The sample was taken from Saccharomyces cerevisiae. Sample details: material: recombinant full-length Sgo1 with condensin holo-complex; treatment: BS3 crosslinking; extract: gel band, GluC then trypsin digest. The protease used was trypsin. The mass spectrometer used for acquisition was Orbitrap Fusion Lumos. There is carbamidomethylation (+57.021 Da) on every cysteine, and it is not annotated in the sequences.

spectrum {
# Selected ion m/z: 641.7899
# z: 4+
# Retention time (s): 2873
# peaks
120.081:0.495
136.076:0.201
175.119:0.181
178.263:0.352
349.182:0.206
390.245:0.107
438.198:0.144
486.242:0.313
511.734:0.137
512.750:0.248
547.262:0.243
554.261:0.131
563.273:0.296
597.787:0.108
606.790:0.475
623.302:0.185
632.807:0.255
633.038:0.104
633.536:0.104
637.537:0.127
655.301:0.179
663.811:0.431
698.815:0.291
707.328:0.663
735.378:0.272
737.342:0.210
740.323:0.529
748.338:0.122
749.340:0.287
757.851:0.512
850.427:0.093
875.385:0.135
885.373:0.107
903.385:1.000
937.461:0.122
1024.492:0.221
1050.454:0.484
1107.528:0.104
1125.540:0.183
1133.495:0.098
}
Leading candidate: LTDHSGEYFTSNSTSSLNHHSSR, probability 99%
Formula: C106H158N34O41; Precursor error: -0.7 ppm; Intensity explained: 82%; Cleavages seen: 16 of 22; Species: Saccharomyces cerevisiae; Measured neutral mass: 2563.130 Da; Residues the ladder does not order: L1-S5, G6-E7
Peak assignments: b8 (903.39), y13 2+ (707.33), b7 (740.32), y14 2+ (757.85), immonium F (120.08), b9 (1050.45), y11 2+ (606.79), y12 2+ (663.81), y4 (486.24), y10 2+ (563.27), y13-NH3 2+ (698.82), y14-NH3 2+ (749.34), y9 2+ (512.75), y9 (1024.49), y6 (737.34), y3 (349.18), immonium Y (136.08), y5 (623.30), y10 (1125.54), y1 (175.12), y12-NH3 2+ (655.30), a8 (875.39), b5 (554.26), precursor-NH3 4+ (637.54), y8 (937.46), y11-H2O 2+ (597.79), b8-H2O (885.37), y10-H2O (1107.53), b10-H2O (1133.50), y7 (850.43)